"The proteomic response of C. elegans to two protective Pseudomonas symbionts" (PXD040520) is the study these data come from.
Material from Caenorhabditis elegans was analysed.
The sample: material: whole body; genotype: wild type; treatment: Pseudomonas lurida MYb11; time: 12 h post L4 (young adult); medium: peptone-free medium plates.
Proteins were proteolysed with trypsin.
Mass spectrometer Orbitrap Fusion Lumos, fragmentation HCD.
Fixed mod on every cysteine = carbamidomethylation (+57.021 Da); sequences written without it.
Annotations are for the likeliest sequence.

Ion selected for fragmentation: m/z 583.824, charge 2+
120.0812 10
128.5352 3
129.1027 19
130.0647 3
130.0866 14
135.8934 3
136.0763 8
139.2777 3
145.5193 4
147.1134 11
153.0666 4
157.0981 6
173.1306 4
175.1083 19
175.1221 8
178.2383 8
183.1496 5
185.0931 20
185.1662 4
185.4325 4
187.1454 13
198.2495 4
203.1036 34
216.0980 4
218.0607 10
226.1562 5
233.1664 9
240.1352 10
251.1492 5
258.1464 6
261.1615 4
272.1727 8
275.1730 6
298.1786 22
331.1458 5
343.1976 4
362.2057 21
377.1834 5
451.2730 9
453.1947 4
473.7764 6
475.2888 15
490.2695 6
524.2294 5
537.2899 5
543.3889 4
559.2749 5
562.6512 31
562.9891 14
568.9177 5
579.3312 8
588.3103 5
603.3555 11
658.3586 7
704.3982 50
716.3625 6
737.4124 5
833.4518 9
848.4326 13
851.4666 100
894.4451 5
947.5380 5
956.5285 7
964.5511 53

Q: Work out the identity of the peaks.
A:
| m/z | ion |
|---|---|
| 120.0812 | imm. F |
| 129.1027 | y1-H2O |
| 130.0866 | y1-NH3 |
| 147.1134 | y1 |
| 175.1083 | a2 |
| 185.0931 | b2-H2O |
| 203.1036 | b2 |
| 216.0980 | internal SQ |
| 233.1664 | internal IF-CO |
| 258.1464 | y2-NH3 |
| 261.1615 | internal IF |
| 275.1730 | y2 |
| 298.1786 | b3-H2O |
| 343.1976 | internal TQL |
| 362.2057 | y3 |
| 377.1834 | internal FTQ |
| 473.7764 | y8-H2O++ |
| 475.2888 | y4 |
| 490.2695 | internal IFTQ |
| 603.3555 | y5 |
| 704.3982 | y6 |
| 833.4518 | y7-H2O |
| 851.4666 | y7 |
| 964.5511 | y8 |

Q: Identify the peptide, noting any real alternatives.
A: TTIFTQLSQK
Posterior probability: 0.99

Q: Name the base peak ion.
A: The peak at m/z 851.4666 belongs to y7, i.e. the last 7 residues (FTQLSQK), charge 1+.

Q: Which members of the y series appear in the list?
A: y1, y2, y3, y4, y5, y6, y7 and y8.

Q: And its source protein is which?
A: ADP-ribosylation factor-related protein 1 (CELE_R186.3, Q22013), residues 52 to 61.